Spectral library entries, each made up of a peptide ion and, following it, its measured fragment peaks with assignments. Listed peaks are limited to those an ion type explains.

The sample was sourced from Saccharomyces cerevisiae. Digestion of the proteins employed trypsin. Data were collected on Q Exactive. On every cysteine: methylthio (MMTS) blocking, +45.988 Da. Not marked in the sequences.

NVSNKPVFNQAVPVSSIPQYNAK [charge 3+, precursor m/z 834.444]
186.123/49.8% <a2>
197.128/16.7% <int PV>
201.123/4.7% <y2-NH3>
214.118/27.7% <b2>
226.118/11.6% <int PQ>
243.109/4.4% <int NQ>
284.160/5.9% <int PVS>
332.194/3.5% <y3>
371.192/3.8% <int PVSS>
495.250/3.1% <y4>
503.223/5.8% <int PQYN>
543.281/3.2% <b5>
564.791/15.0% <b10++>
591.799/3.6% <b11-NH3++>
600.304/5.1% <b11++>
657.332/4.1% <int PVFNQA>
703.335/5.6% <y6-NH3>
720.365/100.0% <y6>
734.397/3.5% <y20+++>
739.387/4.6% <b14-NH3++>
886.478/6.1% <b8>
920.479/4.7% <y8>
1000.505/4.9% <b9>
1007.518/22.3% <y9>
1186.619/3.7% <y11-NH3>
1203.634/97.9% <y11>
1281.659/5.4% <b12-NH3>
1298.683/14.6% <b12>
Assignment confidence: firm, 99%

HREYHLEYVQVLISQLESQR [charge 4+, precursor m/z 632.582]
175.118/12.0% <y1>
201.124/49.7% <int IS>
216.097/17.8% <int SQ>
228.134/6.2% <int VQ>
390.209/26.8% <y3>
483.231/16.8% <b7++>
519.251/40.7% <y4>
564.763/39.7% <b8++>
614.297/35.5% <b9++>
678.327/100.0% <b10++>
723.331/7.6% <b5>
727.860/52.0% <b11++>
743.367/8.2% <y6-NH3>
760.391/17.5% <y6>
784.404/17.8% <b12++>
830.403/6.5% <y7-NH3>
836.420/6.5% <b6>
847.425/67.5% <y7>
960.511/28.9% <y8>
965.459/7.0% <b7>
1128.510/5.5% <b8>
1227.592/5.9% <b9>
Assignment confidence: firm, 99%

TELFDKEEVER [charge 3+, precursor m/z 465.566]
102.056/26.8% <immonium E>
120.081/100.0% <immonium F>
175.119/53.2% <y1>
203.103/80.3% <a2>
231.097/50.4% <b2>
304.161/14.7% <y2>
395.210/11.5% <y6++>
403.230/19.4% <y3>
452.723/21.8% <y7++>
526.258/40.3% <y8++>
532.272/28.6% <y4>
582.799/23.9% <y9++>
661.315/44.4% <y5>
789.414/28.9% <y6>
904.440/44.8% <y7>
1051.504/12.3% <y8>
Assignment confidence: firm, 99%

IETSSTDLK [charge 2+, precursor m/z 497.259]
74.061/5.8% <immonium T>
84.045/3.1% <immonium E-H2O>
84.081/10.4% <immonium K-NH3>
86.097/100.0% <immonium L/I>
102.055/4.7% <immonium E>
129.102/13.8% <y1-H2O>
130.086/4.4% <y1-NH3>
147.113/10.2% <y1>
171.076/1.8% <int TS-H2O>
189.087/2.3% <int TS>
215.139/46.3% <a2>
242.186/1.5% <y2-H2O>
243.133/23.3% <b2>
260.196/17.3% <y2>
286.104/1.5% <int STD-H2O>
304.113/2.1% <int STD>
344.182/1.5% <b3>
375.224/4.6% <y3>
391.146/2.4% <int SSTD>
476.274/3.7% <y4>
563.304/6.5% <y5>
650.333/9.5% <y6>
733.373/3.1% <y7-H2O>
751.381/40.7% <y7>
862.415/7.7% <y8-H2O>
880.423/12.6% <y8>
Assignment confidence: firm, 99%

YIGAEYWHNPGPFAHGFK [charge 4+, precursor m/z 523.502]
147.112/15.9% <y1>
159.091/15.1% <immonium W>
171.113/8.2% <int IG>
195.087/3.1% <int HG>
242.149/24.4% <int IGA>
249.159/100.0% <a2>
252.109/21.0% <int HN>
258.108/9.6% <int GAE>
277.154/8.7% <b2>
324.144/14.0% <int WH>
351.202/14.9% <y3>
402.212/3.9% <y7++>
438.188/8.6% <int WHN>
479.250/8.1% <y9++>
487.207/9.3% <int YWH>
488.264/14.9% <y4>
510.241/3.6% <int PFAHG>
559.297/14.1% <y5>
601.250/9.2% <int YWHN>
604.801/4.4% <y11++>
607.298/3.9% <int PGPFAH>
706.364/16.7% <y6>
803.417/35.6% <y7>
860.442/16.4% <y8>
957.490/52.2% <y9>
1071.529/12.0% <y10>
Assignment confidence: firm, 99%